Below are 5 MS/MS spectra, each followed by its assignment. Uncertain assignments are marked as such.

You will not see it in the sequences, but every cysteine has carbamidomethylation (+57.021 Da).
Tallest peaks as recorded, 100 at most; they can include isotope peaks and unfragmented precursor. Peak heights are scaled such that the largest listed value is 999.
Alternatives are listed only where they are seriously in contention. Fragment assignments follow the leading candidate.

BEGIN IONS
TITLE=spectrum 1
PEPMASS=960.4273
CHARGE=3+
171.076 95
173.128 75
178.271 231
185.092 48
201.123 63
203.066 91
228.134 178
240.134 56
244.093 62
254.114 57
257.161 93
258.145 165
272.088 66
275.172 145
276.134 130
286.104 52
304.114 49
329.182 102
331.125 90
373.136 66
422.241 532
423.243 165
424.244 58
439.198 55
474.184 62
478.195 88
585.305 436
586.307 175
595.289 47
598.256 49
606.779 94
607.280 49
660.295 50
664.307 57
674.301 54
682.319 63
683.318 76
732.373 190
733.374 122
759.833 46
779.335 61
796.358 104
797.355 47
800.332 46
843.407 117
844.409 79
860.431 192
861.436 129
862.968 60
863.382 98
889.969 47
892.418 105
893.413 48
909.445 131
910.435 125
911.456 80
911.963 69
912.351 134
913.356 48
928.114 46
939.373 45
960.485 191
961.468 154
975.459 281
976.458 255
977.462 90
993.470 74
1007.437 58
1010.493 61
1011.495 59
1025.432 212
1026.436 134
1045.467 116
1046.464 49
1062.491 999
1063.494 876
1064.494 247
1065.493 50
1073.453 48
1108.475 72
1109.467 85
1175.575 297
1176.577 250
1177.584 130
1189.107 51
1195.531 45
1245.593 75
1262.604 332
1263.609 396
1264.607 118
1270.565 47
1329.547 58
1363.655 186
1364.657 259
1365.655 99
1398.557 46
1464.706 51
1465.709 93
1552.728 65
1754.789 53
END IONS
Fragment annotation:
- SL-CO internal, 173.13
- SL internal, 201.12
- SD internal, 203.07
- b(2), 228.13
- DQ internal, 244.09
- y(2)-H2O, 257.16
- y(2)-NH3, 258.15
- y(2), 275.17
- QF internal, 276.13
- TSD-H2O internal, 286.10
- TSD internal, 304.11
- b(3), 329.18
- SDQ internal, 331.13
- y(3), 422.24
- y(3) isotope, 423.24
- y(3) 2nd isotope, 424.24
- QFY internal, 439.20
- SDQF internal, 478.20
- y(4), 585.31
- y(4) isotope, 586.31
- y(5), 732.37
- y(5) isotope, 733.37
- y(6)-NH3, 843.41
- y(6)-NH3 isotope, 844.41
- y(6), 860.43
- y(6) isotope, 861.44
- b(8), 912.35
- b(8) isotope, 913.36
- y(7), 975.46
- y(7) isotope, 976.46
- y(7) 2nd isotope, 977.46
- b(9), 1025.43
- b(9) isotope, 1026.44
- y(8)-NH3, 1045.47
- y(8)-NH3 isotope, 1046.46
- y(8), 1062.49
- y(8) isotope, 1063.49
- y(8) 2nd isotope, 1064.49
- y(8) 3rd isotope, 1065.49
- b(10)-H2O, 1108.48
- b(10)-H2O isotope, 1109.47
- y(9), 1175.58
- y(9) isotope, 1176.58
- y(9) 2nd isotope, 1177.58
- y(10), 1262.60
- y(10) isotope, 1263.61
- y(10) 2nd isotope, 1264.61
- y(11), 1363.66
- y(11) isotope, 1364.66
- y(11) 2nd isotope, 1365.66
- y(12), 1464.71
Putative peptide: LNTTS[Phospho]NSNLTSDSTTSLSDQFYFQK
Conf.: 50%
Lower-ranked matches: LNTT[Phospho]SNSNLTSDSTTSLSDQFYFQK - 25%; LNTTSNS[Phospho]NLTSDSTTSLSDQFYFQK - 20%
These differ only in where the modification sits.
Neutral mass: 2878.260 Da

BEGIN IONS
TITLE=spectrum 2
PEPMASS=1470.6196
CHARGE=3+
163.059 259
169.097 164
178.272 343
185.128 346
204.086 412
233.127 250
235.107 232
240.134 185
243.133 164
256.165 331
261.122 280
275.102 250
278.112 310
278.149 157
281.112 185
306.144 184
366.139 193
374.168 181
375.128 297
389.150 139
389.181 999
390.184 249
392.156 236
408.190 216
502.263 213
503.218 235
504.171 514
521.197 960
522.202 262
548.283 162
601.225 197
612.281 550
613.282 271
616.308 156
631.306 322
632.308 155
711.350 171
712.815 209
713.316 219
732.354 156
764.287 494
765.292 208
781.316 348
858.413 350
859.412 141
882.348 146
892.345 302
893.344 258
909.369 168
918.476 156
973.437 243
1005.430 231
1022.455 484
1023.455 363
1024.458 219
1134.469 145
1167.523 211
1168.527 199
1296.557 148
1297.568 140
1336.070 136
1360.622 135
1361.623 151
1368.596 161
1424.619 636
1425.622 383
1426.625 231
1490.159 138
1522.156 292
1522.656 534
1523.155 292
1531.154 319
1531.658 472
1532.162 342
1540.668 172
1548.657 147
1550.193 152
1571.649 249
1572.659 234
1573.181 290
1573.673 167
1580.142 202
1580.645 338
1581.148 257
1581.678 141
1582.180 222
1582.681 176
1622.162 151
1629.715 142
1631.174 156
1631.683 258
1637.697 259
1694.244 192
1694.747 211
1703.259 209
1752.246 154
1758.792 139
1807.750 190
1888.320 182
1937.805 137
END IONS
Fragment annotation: no assignments
Putative peptide: unknown
Neutral mass: 4408.837 Da

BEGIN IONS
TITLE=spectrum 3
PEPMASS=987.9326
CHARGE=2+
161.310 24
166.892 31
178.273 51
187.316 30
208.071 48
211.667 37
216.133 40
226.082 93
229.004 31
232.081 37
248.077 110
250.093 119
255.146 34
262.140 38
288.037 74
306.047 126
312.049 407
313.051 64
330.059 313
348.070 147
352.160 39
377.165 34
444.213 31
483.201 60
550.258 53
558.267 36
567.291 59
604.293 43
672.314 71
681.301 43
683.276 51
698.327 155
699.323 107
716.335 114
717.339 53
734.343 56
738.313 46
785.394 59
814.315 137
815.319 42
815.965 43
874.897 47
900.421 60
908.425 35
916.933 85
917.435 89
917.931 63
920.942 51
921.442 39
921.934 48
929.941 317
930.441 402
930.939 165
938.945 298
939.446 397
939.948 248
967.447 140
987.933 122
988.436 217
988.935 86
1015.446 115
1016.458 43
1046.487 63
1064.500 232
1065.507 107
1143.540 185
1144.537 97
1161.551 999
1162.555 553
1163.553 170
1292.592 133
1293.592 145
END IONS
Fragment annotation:
- b(2), 216.13
- y(2), 262.14
- y(3), 377.17
- PPPHE internal, 558.27
- y(5), 604.29
- PPPHEN internal, 672.31
- b(6), 683.28
- b(7)-H3PO4, 716.34
- b(7)-H3PO4 isotope, 717.34
- b(7), 814.32
- b(7) isotope, 815.32
- parent-H3PO4++, 938.95
- parent-H3PO4++ isotope, 939.45
- parent-H3PO4++ 2nd isotope, 939.95
- y(8), 967.45
- parent++, 987.93
- parent++ isotope, 988.44
- parent++ 2nd isotope, 988.94
- y(9)-H2O, 1046.49
- y(9), 1064.50
- y(9) isotope, 1065.51
- y(10)-H2O, 1143.54
- y(10)-H2O isotope, 1144.54
- y(10), 1161.55
- y(10) isotope, 1162.56
- y(10) 2nd isotope, 1163.55
- y(11), 1292.59
- y(11) isotope, 1293.59
Putative peptide: SKTS[Phospho]AQMPPPHENIDDK
Conf.: 45%
Lower-ranked matches: S[Phospho]KTSAQMPPPHENIDDK - 30%; SKT[Phospho]SAQMPPPHENIDDK - 25%
These differ only in where the modification sits.
Neutral mass: 1973.851 Da

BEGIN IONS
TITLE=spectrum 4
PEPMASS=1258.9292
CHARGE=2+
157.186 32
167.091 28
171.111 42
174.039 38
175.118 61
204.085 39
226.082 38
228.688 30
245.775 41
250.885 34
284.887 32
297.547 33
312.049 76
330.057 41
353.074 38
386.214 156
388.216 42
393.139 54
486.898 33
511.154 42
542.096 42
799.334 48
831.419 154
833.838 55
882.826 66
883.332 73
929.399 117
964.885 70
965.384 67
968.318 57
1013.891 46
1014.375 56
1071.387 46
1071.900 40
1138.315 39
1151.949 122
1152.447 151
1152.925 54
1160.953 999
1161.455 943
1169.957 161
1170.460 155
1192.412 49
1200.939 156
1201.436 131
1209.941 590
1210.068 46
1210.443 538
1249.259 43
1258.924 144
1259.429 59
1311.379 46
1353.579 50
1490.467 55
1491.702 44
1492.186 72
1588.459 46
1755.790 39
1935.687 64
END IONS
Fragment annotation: no assignments
Putative peptide: none found
Neutral mass: 2515.844 Da

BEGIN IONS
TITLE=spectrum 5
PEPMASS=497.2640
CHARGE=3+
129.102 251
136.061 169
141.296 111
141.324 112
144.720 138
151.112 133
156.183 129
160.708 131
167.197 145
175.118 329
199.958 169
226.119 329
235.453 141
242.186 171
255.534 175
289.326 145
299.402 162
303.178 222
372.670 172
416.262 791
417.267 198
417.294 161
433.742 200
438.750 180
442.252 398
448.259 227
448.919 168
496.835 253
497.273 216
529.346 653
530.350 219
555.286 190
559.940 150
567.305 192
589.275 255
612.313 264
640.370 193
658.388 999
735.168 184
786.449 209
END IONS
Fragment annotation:
- y(1), 175.12
- PQ internal, 226.12
- b(2), 242.19
- y(2), 303.18
- y(3), 416.26
- y(3) isotope, 417.27
- y(7)-NH3++, 433.74
- y(7)++, 442.25
- y(4), 529.35
- y(4) isotope, 530.35
- b(5)-H2O, 589.28
- y(5), 658.39
- y(6), 786.45
Putative peptide: IKS[Phospho]PTPQEILQR
Conf.: 90%
Lower-ranked matches: IKSPT[Phospho]PQEILQR - 10%
These differ only in where the modification sits.
Modified residues: phosphorylation on S3 | Neutral mass: 1488.770 Da

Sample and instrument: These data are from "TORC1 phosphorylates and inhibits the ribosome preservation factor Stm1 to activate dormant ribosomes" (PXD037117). Organisms in this study: Saccharomyces cerevisiae and Homo sapiens. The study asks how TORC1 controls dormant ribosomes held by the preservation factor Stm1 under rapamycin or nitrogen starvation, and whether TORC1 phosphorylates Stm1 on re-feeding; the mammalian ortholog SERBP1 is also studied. Tandem mass spectra were obtained on Orbitrap Fusion Lumos.